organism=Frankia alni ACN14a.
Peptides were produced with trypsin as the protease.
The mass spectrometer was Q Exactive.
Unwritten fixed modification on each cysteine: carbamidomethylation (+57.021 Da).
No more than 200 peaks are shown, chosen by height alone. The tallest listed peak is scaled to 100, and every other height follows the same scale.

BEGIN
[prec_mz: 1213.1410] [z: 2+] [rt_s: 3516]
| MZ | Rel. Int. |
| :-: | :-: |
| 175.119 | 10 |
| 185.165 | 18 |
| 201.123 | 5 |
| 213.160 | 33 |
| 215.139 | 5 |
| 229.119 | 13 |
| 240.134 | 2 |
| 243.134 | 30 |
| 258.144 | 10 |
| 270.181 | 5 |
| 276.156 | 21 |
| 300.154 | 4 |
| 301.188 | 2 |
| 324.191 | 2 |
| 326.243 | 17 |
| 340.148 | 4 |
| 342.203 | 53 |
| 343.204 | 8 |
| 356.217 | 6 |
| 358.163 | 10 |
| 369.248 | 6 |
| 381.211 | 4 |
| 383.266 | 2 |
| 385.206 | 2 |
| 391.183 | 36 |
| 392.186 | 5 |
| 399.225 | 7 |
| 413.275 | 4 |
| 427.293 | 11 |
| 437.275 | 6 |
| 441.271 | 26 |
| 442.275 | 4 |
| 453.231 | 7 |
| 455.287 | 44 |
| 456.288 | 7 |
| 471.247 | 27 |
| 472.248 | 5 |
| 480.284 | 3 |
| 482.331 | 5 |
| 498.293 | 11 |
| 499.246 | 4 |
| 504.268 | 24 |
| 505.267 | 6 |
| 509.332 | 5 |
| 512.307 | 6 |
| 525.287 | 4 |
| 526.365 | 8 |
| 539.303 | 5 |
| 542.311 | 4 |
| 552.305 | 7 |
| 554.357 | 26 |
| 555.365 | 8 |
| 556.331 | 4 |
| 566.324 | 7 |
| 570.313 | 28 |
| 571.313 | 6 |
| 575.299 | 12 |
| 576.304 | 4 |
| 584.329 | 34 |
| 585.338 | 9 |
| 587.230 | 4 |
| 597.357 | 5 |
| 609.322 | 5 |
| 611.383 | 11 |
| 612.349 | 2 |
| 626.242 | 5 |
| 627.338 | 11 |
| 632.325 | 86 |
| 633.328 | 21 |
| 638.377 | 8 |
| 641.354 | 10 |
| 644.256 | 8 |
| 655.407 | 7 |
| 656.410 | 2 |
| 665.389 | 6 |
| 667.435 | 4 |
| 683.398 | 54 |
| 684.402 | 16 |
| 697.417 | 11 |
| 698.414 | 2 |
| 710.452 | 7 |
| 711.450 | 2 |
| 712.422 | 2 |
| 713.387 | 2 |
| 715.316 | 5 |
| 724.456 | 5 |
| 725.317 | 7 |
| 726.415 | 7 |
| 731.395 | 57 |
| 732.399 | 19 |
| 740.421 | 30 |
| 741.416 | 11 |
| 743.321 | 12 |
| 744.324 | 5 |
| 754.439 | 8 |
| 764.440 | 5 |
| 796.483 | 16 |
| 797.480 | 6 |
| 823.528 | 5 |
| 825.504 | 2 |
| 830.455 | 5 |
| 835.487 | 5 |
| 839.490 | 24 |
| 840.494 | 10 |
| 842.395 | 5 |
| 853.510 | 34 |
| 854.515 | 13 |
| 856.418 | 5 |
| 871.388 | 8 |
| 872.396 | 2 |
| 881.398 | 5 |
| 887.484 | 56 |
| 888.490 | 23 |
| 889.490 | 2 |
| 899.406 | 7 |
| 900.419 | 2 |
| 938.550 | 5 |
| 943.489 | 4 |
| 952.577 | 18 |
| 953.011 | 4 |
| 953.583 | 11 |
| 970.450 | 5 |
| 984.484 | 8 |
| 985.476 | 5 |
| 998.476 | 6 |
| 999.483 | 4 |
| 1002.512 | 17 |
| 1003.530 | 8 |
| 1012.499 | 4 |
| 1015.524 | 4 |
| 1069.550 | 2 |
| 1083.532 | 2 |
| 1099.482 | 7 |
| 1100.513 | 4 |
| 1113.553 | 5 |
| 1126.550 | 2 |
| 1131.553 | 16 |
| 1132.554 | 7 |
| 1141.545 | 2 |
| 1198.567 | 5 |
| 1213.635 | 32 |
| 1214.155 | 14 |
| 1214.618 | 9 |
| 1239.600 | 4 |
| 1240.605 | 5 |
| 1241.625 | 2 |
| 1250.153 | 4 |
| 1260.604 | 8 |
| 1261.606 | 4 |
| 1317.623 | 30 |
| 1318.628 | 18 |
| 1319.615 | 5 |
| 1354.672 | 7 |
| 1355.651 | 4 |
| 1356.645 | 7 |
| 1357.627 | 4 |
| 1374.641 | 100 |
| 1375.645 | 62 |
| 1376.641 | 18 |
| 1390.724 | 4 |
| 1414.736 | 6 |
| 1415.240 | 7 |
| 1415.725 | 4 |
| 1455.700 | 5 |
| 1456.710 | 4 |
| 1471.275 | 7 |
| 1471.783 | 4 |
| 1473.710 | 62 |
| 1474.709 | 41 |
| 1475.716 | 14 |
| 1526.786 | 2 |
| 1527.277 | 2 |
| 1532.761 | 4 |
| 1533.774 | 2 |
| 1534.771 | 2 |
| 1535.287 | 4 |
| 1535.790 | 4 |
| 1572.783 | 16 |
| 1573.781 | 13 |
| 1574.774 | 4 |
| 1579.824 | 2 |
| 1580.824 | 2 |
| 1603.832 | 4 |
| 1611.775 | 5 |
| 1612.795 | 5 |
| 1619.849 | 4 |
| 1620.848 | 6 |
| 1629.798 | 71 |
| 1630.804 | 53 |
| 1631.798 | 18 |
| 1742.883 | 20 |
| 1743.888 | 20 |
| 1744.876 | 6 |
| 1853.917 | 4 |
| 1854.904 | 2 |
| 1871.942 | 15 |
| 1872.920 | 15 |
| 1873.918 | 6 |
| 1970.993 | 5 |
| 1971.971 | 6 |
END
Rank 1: IVLEVEIGVVGGEEDGVVGAIDEK (99%)
Chemical formula: C106H177N25O39
Calculated mass: 2424.2636 Da
Share of listed intensity explained: 69%
Bond coverage: 21 of 23
Species: Frankia alni
Neutral mass: 2424.267 Da
Marked peaks:
a_2	185.165
internal-EV-28	201.123
b_2	213.160
internal-LE-28	215.139
internal-EV	229.119
internal-LE	243.134
y_2-18	258.144
internal-IGV	270.181
y_2	276.156
internal-EIG	300.154
internal-VLE-18	324.191
b_3	326.243
internal-EVE-18	340.148
internal-VLE	342.203
internal-VLE isotope	343.204
internal-EVE	358.163
internal-IGVV	369.248
y_3	391.183
y_3 isotope	392.186
internal-VEIG	399.225
a_4	427.293
b_4-18	437.275
internal-VLEV	441.271
internal-VLEV isotope	442.275
b_4	455.287
b_4 isotope	456.288
internal-LEVE	471.247
internal-LEVE isotope	472.248
y_4	504.268
y_4 isotope	505.267
b_5	554.357
b_5 isotope	555.365
y_5	575.299
y_5 isotope	576.304
y_6	632.325
y_6 isotope	633.328
a_6	655.407
a_6 isotope	656.410
b_6-18	665.389
b_6	683.398
b_6 isotope	684.402
y_7-18	713.387
y_7	731.395
y_7 isotope	732.399
b_7	796.483
b_7 isotope	797.480
a_8	825.504
y_8	830.455
b_8-18	835.487
b_8	853.510
b_8 isotope	854.515
y_9	887.484
y_9 isotope	888.490
y_9 2nd isotope	889.490
b_9	952.577
b_9 isotope	953.583
y_10	1002.512
y_11-18	1113.553
y_11	1131.553
y_11 isotope	1132.554
y_12	1260.604
y_12 isotope	1261.606
y_13	1317.623
y_13 isotope	1318.628
y_14	1374.641
y_14 isotope	1375.645
y_14 2nd isotope	1376.641
y_15-18	1455.700
y_15-18 isotope	1456.710
y_15	1473.710
y_15 isotope	1474.709
y_15 2nd isotope	1475.716
y_16	1572.783
y_16 isotope	1573.781
y_16 2nd isotope	1574.774
y_17-18	1611.775
y_17	1629.798
y_17 isotope	1630.804
y_17 2nd isotope	1631.798
y_18	1742.883
y_18 isotope	1743.888
y_19-18	1853.917
y_19	1871.942
y_20	1970.993